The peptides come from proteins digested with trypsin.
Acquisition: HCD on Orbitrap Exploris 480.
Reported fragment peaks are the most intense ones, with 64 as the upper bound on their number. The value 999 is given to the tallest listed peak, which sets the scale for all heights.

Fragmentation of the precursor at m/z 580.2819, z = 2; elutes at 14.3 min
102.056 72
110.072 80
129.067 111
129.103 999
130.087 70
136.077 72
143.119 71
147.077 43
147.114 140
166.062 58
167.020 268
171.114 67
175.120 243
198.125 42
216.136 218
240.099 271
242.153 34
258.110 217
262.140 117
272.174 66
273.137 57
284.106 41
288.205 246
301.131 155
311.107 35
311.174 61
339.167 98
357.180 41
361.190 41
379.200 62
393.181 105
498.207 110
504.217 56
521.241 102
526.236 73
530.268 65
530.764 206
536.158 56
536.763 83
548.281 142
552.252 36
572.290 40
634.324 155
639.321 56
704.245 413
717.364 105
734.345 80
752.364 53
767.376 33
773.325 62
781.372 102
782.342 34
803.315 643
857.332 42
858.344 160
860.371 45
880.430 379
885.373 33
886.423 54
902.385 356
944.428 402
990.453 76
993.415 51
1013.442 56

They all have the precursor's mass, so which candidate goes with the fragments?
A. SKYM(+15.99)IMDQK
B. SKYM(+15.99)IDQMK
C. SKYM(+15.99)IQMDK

Choice C (SKYM(+15.99)IQMDK). The b and y ion matches total 12 for A, 11 for B and 14 for C.

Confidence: 99%
Ion assignments: 129.103 = y1-H2O; 130.087 = y1-NH3; 136.077 = imm(Y); 147.114 = y1; 198.125 = b2-H2O; 216.136 = b2; 262.140 = y2; 361.190 = b3-H2O; 379.200 = b3; 393.181 = y3; 504.217 = y4-NH3; 521.241 = y4; 526.236 = b4; 536.763 = y8(2+); 548.281 = parent-CH4SO(2+); 552.252 = YM(+15.99)IQ internal; 634.324 = y5; 639.321 = b5; 717.364 = y6-CH4SO; 767.376 = b6; 781.372 = y6; 880.430 = y7-CH4SO; 944.428 = y7; 1013.442 = b8